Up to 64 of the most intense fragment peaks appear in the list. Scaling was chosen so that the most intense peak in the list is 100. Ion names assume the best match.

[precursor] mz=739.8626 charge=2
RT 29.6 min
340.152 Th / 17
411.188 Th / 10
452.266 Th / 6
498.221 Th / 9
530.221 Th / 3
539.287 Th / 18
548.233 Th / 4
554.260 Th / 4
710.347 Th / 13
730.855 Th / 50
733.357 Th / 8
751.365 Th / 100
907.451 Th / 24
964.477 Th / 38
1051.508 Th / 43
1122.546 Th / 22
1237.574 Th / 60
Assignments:
539.287 y5
751.365 y7 +PD
907.451 y8 +K[Formyl]
964.477 y9 +G
1051.508 y10 +S
1122.546 y11 +A
1237.574 y12 +D
733.357 y7-H2O
340.152 b3-NH3
411.188 b4-NH3
498.221 b5-NH3
554.260 b6-H2O
710.347 b7-H2O
730.855 p-H2O++
Peptide matches:
#1 QLDASGK[Formyl]PDSFTGK | 90%
Chemical formula: C63H99N17O24
Precursor error: +3.9 ppm
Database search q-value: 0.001
Taxon: Arabidopsis thaliana
Residues the ladder does not order: Q1-L2, P8-D9, S10-K14

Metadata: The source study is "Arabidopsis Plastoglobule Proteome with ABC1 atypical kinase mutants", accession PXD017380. Sampled organism(s): Arabidopsis thaliana. Recorded for this sample: strain: Col-0; time: 2.5 weeks growth; medium: soil, 16 hour photoperiod. Digest: trypsin. Analysis was carried out on Q Exactive.